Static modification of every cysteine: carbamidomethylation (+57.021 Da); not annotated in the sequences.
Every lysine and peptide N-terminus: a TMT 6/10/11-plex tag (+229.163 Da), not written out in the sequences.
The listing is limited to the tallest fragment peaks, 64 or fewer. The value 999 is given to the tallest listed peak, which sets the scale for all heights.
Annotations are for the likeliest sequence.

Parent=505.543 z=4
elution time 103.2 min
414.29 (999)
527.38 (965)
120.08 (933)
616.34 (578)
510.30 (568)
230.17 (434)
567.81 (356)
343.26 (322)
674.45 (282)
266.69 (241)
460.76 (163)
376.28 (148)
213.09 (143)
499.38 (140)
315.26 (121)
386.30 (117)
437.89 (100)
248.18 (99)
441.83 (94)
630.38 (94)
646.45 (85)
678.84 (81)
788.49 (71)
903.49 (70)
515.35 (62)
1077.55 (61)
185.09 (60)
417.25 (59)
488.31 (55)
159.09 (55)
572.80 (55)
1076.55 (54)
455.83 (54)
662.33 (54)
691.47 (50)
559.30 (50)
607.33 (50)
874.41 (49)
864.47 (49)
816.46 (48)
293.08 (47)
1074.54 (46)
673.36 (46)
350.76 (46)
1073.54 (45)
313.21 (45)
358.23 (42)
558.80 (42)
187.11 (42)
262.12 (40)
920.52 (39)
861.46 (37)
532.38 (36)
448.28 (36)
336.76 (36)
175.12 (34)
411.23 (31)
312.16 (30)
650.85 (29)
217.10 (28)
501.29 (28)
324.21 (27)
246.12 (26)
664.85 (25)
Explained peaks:
  120.08 imm F
  159.09 imm W
  185.09 int(PD-28)
  187.11 int(VS)
  213.09 int(PD)
  230.17 tag ion
  262.12 int(FN)
  266.69 y2(2+)
  312.16 int(PDV)
  315.26 a1
  324.21 y3(2+)
  343.26 b1
  376.28 y1
  386.30 a2
  411.23 y8(3+)
  414.29 b2
  417.25 y4(2+)
  460.76 y5(2+)
  499.38 a3
  510.30 y6(2+)
  515.35 y2-17
  527.38 b3
  532.38 y2
  558.80 y7-18(2+)
  559.30 y7-17(2+)
  567.81 y7(2+)
  607.33 y8-18(2+)
  616.34 y8(2+)
  630.38 y3-17
  646.45 a4
  664.85 y9-17(2+)
  673.36 y9(2+)
  674.45 b4
  788.49 b5
  816.46 y4-17
  903.49 y5-17
  920.52 y5
Peptide: LALFNPDVSWDRK (confidence 99%)
Formula: C88[13C]8H149N21[15N]2O24
Calculated mass: 2018.1355 Da
Matched intensity: 85%
Backbone bonds with an ion: 12 of 12
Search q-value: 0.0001
Source protein: Cytochrome c oxidase subunit NDUFA4 (Ndufa4, Q62425)
Observed mass: 2018.143 Da

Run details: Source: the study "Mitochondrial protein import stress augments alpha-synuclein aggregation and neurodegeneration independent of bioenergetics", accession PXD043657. The sample is from Mus musculus. Proteins were cut into peptides with trypsin. The instrument in this experiment was Orbitrap Fusion Lumos.